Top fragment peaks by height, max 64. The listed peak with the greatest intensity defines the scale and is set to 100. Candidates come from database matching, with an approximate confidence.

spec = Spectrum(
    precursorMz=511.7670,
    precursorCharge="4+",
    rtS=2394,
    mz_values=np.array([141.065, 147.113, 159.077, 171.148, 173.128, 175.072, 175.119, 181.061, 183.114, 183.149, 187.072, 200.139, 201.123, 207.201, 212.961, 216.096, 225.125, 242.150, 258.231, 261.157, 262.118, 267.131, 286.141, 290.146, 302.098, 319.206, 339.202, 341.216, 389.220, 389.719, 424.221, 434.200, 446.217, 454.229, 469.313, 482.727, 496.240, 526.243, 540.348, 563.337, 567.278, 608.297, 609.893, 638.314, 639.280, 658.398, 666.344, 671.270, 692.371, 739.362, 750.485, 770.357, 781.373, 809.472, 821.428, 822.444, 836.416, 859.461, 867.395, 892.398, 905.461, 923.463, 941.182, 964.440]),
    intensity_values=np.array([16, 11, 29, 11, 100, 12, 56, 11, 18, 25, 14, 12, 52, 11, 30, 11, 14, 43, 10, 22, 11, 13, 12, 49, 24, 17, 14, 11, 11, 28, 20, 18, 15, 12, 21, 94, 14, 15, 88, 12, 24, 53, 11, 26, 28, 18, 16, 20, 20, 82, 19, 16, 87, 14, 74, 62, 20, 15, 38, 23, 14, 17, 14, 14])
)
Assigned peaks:
m/z 175.119: y1
m/z 290.146: y2
m/z 319.206: b6²⁺
m/z 339.202: b3-NH3
m/z 341.216: VQL internal
m/z 434.200: y7²⁺
m/z 454.229: PLQD internal
m/z 469.313: b4
m/z 482.727: y8²⁺
m/z 526.243: y9²⁺
m/z 540.348: b5
m/z 639.280: y11-NH3²⁺
m/z 671.270: y5
m/z 750.485: b7
m/z 867.395: y7
m/z 964.440: y8
ID: KVQLAPLQDSPPVHEDDR, confident
PTMs: none; Calculated mass: 2043.0385 Da; Error: +0.2 ppm; Matched intensity: 30%; Backbone bonds with an ion: 10 of 17; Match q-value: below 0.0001; Measured neutral mass: 2043.039 Da
Looks chimeric with: DGLTDVYNK, charge 2, m/z 512.75; its peaks: y1 147.113, y2 261.157, b3 286.141, y3 424.221, y5 638.314, y6 739.362

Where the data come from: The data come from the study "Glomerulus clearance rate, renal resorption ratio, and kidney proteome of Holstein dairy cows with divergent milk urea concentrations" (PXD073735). Origin (species): Bos taurus. The sample: strain: German Holstein; material: kidney cortex and medulla; medium: total mixed ration, 15% crude protein. The protease here was trypsin. Data were collected on Q Exactive HF.